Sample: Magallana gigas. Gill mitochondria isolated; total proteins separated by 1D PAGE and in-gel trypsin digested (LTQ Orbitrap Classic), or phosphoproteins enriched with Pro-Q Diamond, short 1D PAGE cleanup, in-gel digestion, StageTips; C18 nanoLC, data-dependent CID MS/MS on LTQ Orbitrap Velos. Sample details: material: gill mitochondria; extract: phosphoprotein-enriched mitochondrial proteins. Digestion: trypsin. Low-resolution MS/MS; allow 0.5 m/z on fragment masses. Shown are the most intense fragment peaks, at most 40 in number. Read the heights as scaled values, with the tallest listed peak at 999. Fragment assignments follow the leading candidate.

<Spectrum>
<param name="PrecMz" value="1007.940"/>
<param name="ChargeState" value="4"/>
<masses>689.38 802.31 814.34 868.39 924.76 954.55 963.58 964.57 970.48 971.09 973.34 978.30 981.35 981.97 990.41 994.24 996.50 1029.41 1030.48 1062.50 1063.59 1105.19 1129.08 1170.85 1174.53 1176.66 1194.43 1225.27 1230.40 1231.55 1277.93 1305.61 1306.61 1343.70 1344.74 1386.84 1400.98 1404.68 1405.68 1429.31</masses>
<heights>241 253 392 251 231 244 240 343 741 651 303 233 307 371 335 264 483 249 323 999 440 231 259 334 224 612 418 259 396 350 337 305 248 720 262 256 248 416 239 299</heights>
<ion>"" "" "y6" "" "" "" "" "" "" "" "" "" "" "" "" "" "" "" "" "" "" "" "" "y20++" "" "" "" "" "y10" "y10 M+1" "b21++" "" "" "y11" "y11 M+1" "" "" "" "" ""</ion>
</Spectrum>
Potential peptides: {"EYMETQM(ox)GPDYYYGRPYPQPAMIGPYVYDMETR selected as M+1": "speculative, 25%", "EYM(ox)ETQMGPDYYYGRPYPQPAMIGPYVYDMETR selected as M+1": "speculative, 20%", "EYMETQMGPDYYYGRPYPQPAM(ox)IGPYVYDMETR selected as M+1": "speculative, 10%"}
Localization is not certain.
Precursor neutral mass: 4027.731 Da (M+1 peak)